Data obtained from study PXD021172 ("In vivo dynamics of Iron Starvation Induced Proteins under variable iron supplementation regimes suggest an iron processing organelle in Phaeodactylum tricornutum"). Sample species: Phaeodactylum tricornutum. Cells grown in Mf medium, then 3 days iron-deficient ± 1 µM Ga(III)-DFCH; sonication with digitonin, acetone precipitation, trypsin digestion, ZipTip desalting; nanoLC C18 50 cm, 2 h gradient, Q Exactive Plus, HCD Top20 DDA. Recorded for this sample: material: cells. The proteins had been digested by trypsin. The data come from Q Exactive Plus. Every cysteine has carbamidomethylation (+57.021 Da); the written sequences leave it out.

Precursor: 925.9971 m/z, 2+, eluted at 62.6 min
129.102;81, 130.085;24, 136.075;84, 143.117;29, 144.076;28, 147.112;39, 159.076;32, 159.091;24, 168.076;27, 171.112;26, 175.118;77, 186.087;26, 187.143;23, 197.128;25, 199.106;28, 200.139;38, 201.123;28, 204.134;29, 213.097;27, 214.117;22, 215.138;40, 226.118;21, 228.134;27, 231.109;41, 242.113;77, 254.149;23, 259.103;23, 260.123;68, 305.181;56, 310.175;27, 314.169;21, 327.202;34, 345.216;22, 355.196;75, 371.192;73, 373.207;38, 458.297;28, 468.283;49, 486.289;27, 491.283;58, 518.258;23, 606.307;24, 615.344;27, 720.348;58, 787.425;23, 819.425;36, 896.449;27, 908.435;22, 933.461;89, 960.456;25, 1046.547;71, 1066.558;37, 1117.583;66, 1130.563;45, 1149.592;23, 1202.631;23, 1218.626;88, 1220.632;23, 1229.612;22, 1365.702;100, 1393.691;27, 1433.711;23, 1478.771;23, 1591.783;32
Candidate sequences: unidentified
Measured neutral mass: 1849.980 Da